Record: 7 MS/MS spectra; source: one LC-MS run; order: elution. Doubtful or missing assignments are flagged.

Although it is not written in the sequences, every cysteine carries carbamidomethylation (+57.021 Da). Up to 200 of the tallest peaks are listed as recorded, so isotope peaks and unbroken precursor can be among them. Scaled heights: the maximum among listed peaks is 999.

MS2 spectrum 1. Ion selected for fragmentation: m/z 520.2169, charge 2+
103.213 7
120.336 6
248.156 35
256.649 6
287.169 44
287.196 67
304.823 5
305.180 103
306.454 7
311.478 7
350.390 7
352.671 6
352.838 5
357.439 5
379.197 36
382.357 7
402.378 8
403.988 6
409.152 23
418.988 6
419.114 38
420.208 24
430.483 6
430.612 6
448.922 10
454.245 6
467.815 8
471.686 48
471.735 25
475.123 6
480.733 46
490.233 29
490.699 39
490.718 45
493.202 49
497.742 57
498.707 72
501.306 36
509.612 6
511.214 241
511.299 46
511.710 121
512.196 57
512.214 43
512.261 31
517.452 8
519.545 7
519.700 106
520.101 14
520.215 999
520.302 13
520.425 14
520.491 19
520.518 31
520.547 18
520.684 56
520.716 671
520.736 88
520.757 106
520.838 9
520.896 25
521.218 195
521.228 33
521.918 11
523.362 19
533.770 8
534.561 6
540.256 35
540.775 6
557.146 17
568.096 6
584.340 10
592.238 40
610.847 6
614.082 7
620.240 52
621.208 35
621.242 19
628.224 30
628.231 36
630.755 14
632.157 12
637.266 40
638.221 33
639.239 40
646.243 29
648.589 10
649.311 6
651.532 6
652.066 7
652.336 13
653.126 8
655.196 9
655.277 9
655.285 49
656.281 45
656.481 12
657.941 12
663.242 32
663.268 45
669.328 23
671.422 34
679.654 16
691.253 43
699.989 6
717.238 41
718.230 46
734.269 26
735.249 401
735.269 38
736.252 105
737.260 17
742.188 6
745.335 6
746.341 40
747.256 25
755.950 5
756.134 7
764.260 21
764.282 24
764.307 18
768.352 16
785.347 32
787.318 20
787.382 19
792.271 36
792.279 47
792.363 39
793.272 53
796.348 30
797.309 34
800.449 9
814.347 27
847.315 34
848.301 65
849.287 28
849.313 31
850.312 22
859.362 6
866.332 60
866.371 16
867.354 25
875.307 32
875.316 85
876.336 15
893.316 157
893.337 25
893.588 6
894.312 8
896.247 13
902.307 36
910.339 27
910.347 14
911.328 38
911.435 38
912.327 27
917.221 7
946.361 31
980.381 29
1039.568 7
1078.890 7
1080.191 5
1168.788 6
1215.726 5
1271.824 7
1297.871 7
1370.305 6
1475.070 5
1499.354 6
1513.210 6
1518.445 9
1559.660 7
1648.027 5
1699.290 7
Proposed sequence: no confident match
Precursor neutral mass: 1038.419 Da

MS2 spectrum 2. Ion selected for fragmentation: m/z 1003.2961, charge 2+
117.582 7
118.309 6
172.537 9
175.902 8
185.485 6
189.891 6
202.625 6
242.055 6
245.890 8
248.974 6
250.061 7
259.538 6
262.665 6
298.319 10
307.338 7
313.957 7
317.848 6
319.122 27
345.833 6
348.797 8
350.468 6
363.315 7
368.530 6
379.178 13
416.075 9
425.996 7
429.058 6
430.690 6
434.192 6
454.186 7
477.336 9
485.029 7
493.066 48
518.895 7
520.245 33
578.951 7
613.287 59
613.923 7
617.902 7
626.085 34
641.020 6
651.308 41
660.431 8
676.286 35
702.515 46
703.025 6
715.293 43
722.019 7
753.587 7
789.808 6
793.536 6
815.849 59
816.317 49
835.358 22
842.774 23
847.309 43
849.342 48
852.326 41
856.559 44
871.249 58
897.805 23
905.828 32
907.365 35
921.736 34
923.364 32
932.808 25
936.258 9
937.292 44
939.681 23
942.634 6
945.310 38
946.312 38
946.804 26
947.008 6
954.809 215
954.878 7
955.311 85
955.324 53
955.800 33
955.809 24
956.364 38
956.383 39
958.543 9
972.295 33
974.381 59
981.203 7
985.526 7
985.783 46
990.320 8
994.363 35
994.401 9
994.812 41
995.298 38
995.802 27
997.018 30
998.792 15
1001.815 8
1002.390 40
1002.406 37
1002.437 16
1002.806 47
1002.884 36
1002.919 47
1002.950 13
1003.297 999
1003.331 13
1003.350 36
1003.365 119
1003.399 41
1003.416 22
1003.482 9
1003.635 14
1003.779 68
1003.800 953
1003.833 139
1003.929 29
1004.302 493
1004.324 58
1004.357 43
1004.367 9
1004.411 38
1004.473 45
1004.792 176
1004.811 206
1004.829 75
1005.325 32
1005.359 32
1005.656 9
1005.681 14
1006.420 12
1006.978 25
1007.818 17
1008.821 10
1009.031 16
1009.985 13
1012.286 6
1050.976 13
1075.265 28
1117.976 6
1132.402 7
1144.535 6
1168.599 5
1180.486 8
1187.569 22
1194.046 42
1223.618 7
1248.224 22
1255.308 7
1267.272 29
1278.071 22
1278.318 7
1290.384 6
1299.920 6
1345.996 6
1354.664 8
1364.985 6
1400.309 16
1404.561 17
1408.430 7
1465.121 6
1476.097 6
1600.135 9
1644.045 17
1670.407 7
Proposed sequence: unidentified
Precursor neutral mass: 2004.578 Da

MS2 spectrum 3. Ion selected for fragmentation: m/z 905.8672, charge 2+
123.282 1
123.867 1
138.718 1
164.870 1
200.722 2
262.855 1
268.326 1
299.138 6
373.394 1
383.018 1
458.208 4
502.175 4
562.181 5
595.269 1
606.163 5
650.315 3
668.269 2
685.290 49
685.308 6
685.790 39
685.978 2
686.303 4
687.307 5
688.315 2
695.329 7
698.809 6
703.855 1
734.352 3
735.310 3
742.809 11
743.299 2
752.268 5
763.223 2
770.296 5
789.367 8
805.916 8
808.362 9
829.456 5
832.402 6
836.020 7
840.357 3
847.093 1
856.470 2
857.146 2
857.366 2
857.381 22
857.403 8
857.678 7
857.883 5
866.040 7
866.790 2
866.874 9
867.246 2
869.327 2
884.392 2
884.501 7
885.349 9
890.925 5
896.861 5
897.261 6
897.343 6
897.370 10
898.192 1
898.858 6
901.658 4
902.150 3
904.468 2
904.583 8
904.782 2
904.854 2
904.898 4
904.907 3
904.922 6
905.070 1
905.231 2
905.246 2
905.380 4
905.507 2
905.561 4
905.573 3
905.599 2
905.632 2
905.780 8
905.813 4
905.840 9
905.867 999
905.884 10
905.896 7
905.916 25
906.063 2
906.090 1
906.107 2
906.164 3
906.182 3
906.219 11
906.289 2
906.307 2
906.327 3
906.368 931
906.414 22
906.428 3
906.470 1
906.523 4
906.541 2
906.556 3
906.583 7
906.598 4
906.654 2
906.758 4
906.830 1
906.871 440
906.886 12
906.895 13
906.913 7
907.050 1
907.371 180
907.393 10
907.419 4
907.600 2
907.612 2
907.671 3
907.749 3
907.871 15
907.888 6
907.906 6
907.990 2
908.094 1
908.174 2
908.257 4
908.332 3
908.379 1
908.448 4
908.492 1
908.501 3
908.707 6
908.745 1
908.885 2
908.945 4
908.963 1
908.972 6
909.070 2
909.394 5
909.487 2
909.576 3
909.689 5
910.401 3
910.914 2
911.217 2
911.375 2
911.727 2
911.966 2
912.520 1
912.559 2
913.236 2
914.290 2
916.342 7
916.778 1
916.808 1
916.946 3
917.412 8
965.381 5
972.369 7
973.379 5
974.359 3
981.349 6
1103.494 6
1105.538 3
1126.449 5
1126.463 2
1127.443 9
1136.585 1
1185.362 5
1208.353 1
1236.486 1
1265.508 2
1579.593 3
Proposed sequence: YYDSRPGGYGYGY(ph)GR (60%); alternatively YYDSRPGGYGY(ph)GYGR (25%); alternatively something else (15%)
Positional isomers that this scan does not fully resolve.
Precursor neutral mass: 1809.720 Da
Fragment annotation (best match): y6 = 752.268 | y8 = 972.369 | y10 = 1126.449 | y13++ = 742.809 | b5 = 685.290 | b13 = 1579.593 | y11-NH3 = 1265.508 | b5-NH3 = 668.269 | a2 = 299.138 | p-H2O++ = 896.861 | p-NH3++ = 897.343 | p++ = 905.867 | p-H2O++ isotope = 897.370 | y8 isotope = 973.379

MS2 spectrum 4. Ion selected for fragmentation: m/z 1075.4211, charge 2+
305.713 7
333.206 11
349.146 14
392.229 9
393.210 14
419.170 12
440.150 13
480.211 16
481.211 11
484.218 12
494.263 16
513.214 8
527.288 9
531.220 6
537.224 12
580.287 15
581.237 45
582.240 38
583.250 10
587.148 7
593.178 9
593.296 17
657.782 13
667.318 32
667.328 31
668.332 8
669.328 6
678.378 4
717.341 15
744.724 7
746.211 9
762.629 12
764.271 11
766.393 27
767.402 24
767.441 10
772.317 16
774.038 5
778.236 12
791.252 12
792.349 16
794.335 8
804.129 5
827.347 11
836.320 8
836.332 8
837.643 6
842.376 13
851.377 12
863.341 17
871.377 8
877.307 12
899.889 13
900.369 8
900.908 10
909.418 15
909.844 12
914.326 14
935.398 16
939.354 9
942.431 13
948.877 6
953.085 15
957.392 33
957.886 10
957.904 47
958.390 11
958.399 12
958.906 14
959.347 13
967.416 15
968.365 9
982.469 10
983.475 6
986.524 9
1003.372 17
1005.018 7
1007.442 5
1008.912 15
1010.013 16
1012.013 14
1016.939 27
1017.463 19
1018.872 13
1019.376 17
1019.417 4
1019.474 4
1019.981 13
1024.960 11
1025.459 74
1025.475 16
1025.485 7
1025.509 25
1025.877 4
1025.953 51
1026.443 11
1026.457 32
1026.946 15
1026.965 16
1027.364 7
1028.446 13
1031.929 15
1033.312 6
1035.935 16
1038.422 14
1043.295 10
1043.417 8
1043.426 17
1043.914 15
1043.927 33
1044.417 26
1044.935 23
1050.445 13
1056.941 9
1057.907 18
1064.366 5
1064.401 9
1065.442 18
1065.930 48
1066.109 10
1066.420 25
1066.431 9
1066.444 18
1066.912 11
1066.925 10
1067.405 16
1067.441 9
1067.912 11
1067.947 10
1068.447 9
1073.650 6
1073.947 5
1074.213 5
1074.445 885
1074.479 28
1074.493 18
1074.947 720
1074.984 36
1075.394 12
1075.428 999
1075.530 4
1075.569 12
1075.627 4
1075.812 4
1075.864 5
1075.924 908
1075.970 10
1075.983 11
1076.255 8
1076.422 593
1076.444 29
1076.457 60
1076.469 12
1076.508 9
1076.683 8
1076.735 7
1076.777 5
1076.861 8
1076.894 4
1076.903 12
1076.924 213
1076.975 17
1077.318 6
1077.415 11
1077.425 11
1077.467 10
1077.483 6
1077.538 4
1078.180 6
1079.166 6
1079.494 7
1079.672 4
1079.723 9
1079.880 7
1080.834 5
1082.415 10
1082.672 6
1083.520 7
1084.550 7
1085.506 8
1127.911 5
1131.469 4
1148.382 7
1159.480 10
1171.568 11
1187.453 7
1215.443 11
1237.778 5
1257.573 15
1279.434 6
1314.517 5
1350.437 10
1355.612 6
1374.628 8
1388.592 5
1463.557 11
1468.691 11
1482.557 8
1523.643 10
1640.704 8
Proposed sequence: LEYNYNS(ph)HNVY(ph)IM(ox)ADK (80%); alternatively LEYNY(ph)NSHNVY(ph)IM(ox)ADK (5%)
Positional isomers that this scan does not fully resolve.
Precursor neutral mass: 2148.828 Da
Fragment annotation (best match): y4 = 480.211 | y5 = 593.296 | y6 = 836.332 | y7 = 935.398 | y15++ = 1018.872 | b9 = 1215.443 | b10 = 1314.517 | a9 = 1187.453 | p-CH4SO++ = 1043.417 | y15++ isotope = 1019.376 | p-CH4SO++ isotope = 1043.914 | p-CH4SO++ 2nd isotope = 1044.417

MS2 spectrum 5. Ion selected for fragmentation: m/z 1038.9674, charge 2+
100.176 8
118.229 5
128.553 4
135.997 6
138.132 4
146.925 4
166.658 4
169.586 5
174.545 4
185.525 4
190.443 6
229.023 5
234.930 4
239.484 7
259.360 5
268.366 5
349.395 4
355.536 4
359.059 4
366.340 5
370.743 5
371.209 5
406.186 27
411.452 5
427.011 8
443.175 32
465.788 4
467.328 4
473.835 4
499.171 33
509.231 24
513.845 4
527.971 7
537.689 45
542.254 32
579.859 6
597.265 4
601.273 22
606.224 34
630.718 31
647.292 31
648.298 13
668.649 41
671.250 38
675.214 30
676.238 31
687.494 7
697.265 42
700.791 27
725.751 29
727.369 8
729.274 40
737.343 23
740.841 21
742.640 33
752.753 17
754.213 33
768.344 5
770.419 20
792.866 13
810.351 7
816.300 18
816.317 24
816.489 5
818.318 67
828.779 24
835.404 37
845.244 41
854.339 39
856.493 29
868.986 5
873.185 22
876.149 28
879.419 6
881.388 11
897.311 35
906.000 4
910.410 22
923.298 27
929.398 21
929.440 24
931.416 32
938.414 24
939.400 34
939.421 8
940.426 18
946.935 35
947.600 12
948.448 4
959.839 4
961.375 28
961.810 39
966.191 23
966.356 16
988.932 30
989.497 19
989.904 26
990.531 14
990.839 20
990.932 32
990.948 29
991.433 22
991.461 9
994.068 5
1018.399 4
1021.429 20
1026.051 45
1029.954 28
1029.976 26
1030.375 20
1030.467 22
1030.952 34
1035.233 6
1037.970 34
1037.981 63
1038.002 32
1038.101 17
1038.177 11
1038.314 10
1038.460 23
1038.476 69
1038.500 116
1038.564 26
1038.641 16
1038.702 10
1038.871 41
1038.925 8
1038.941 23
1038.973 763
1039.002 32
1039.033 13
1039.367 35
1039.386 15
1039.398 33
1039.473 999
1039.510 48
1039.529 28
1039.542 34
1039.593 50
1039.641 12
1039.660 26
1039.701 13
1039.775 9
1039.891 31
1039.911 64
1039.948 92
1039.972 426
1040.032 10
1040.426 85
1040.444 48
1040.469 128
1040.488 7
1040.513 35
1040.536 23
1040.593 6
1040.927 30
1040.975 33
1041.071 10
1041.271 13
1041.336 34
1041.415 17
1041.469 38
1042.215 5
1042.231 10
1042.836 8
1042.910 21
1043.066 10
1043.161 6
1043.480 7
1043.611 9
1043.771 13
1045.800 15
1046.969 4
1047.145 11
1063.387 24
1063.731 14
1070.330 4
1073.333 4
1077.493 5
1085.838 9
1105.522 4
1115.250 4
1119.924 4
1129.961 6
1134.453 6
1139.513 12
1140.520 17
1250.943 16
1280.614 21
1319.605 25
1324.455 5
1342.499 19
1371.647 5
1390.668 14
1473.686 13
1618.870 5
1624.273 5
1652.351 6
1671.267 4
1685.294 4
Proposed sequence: LSDTTEYQPILSSY(ph)SHR (90%)
Modified residues: phosphorylation on Y14
Matched intensity: 16%
Cleavages seen: 7 of 16
Precursor neutral mass: 2075.920 Da
Fragment annotation: y5 = 729.274 | y6 = 816.300 | y7 = 929.398 | y9 = 1139.513 | y14++ = 881.388 | b6 = 647.292 | b7 = 810.351 | b8 = 938.414 | a8 = 910.410 | p-H2O++ = 1029.954 | p++ = 1038.973 | b6 isotope = 648.298 | b8 isotope = 939.421 | y9 isotope = 1140.520

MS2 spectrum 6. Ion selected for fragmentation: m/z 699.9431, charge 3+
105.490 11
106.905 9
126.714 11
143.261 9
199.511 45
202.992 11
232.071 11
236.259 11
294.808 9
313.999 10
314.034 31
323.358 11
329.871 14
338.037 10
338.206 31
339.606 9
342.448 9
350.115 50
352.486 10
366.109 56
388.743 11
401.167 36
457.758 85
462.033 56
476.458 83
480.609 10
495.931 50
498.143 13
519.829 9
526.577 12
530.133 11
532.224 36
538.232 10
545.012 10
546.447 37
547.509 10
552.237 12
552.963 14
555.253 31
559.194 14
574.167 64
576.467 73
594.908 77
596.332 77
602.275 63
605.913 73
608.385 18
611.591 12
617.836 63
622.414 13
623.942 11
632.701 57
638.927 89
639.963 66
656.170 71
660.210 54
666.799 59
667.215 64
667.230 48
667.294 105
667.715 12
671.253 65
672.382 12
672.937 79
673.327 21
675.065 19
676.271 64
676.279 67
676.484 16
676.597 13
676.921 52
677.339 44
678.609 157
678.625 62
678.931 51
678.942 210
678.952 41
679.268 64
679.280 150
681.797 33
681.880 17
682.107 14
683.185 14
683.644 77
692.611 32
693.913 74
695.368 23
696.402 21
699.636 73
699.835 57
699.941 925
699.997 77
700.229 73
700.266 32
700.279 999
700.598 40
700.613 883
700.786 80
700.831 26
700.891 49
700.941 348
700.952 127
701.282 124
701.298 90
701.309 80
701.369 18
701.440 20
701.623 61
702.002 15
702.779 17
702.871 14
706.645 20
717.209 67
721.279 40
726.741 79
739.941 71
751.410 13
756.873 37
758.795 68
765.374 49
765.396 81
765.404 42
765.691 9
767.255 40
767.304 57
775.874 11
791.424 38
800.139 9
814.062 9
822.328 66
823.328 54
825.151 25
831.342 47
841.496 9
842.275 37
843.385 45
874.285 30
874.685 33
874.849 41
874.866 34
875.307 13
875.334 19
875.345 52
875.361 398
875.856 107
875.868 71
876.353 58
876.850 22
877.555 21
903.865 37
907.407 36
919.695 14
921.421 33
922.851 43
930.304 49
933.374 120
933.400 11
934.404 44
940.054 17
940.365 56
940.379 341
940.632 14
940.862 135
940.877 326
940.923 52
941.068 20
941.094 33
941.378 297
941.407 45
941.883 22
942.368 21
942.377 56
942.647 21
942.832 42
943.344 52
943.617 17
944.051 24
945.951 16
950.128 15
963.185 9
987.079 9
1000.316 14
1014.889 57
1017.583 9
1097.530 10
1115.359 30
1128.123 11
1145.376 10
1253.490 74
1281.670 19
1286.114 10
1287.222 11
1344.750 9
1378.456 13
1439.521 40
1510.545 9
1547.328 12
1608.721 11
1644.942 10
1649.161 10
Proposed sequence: AM(ox)MSQSGHEY(ph)DPINYMK (90%)
Modified residues: oxidation on M2 and phosphorylation on Y10
Matched intensity: 23%
Cleavages seen: 6 of 16
Precursor neutral mass: 2096.807 Da
Fragment annotation: y4 = 555.253 | y6 = 765.396 | y12++ = 767.304 | y13++ = 831.342 | y14++ = 874.849 | y15++ = 940.379 | b3 = 350.115 | b11++ = 667.215 | y4-NH3 = 538.232 | y12-NH3++ = 758.795 | y13-H2O++ = 822.328 | p-H3PO4+++ = 667.294 | p-CH4SO+++ = 678.609 | p+++ = 699.941 | b11++ isotope = 667.715 | p-CH4SO+++ isotope = 678.942 | p-CH4SO+++ 2nd isotope = 679.280 | y15++ isotope = 940.877

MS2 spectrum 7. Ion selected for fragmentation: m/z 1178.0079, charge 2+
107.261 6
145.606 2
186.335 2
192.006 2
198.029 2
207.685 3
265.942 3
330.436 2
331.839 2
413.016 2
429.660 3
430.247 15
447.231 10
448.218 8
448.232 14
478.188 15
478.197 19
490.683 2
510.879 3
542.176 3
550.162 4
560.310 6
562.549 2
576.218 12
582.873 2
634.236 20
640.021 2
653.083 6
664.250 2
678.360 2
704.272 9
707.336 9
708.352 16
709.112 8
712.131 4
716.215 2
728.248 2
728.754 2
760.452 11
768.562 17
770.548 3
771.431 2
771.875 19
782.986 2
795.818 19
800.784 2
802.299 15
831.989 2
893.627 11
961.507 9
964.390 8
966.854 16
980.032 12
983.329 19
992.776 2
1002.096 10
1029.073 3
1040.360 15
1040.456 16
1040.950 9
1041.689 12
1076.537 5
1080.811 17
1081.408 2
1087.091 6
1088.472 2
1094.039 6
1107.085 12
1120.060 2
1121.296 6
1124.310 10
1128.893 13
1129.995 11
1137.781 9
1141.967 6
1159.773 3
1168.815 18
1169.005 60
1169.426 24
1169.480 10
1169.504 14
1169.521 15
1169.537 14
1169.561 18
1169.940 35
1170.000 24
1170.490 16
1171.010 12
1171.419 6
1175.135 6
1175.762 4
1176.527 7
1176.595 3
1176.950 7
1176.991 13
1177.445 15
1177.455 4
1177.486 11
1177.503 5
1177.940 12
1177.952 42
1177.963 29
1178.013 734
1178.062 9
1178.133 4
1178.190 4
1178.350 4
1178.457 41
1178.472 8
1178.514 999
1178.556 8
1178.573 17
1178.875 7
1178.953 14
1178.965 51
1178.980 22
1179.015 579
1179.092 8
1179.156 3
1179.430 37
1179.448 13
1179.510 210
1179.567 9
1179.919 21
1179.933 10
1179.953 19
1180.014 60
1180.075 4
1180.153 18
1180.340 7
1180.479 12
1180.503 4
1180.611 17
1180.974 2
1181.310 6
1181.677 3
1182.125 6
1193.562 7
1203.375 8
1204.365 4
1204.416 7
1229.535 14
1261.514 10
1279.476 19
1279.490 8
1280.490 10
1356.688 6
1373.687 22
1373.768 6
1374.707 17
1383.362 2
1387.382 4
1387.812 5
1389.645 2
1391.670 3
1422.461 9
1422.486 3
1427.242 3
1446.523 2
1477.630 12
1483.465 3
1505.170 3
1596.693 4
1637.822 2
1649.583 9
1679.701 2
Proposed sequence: FQSDSSSY(ph)PTVDSNSLLGQSR (75%); alternatively FQSDSS(ph)SYPTVDSNSLLGQSR (5%); alternatively something else (20%)
Positional isomers that this scan does not fully resolve.
Precursor neutral mass: 2354.001 Da
Fragment annotation (best match): y4 = 447.231 | y5 = 560.310 | y9 = 961.507 | y10 = 1076.537 | y13 = 1373.687 | y19++ = 1040.456 | b4 = 478.197 | b11 = 1279.490 | y13-NH3 = 1356.688 | y13-H2O++ = 678.360 | b6-H2O = 634.236 | p-H2O++ = 1169.005 | p-NH3++ = 1169.480 | p++ = 1178.013 | y19++ isotope = 1040.950 | p-H2O++ isotope = 1169.504 | b11 isotope = 1280.490

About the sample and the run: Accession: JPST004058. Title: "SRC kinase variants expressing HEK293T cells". The material is from Homo sapiens. Experimental condition: strain: HEK293T; material: cell lysate; extract: TiO2 phosphopeptide enrichment. Proteolysis was carried out with trypsin.